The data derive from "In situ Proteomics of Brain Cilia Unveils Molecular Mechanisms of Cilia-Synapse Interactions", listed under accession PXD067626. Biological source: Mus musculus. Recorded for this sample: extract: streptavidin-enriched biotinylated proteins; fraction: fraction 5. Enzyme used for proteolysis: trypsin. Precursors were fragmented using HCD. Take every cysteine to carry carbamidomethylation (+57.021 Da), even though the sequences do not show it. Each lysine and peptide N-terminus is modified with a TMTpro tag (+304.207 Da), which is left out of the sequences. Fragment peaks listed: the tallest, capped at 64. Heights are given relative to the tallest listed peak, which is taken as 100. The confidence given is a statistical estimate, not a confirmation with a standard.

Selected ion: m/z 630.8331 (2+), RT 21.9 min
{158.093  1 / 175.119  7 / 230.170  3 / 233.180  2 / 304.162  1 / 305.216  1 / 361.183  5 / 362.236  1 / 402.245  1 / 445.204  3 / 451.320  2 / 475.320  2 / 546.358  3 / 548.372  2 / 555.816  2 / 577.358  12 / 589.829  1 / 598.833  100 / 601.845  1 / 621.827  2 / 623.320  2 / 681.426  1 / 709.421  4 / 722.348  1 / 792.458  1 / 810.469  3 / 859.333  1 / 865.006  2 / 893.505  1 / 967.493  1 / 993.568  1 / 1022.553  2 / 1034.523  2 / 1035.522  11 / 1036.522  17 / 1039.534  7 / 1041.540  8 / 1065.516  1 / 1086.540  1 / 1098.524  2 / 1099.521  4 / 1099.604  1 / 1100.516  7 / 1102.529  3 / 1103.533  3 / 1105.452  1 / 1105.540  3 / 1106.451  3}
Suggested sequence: GLAYTM[Oxidation]ER - 0.90
Modifications: oxidation on M6
Monoisotopic mass: 1259.6505 Da
Error: +0.9 ppm
Bonds covered: 7 of 7
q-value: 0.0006
Organism: Mus musculus
Residues the ladder does not order: none
Identified fragments: 158.093 = y1-NH3; 175.119 = y1; 304.162 = y2; 305.216 = whole tag; 362.236 = b1; 475.320 = b2; 546.358 = b3; 598.833 = prec-CH4SO^2; 621.827 = prec-H2O^2; 681.426 = a4; 709.421 = b4; 722.348 = y6-CH4SO; 792.458 = b5-H2O; 810.469 = b5; 893.505 = b6-CH4SO; 1022.553 = b7-CH4SO; 1086.540 = b7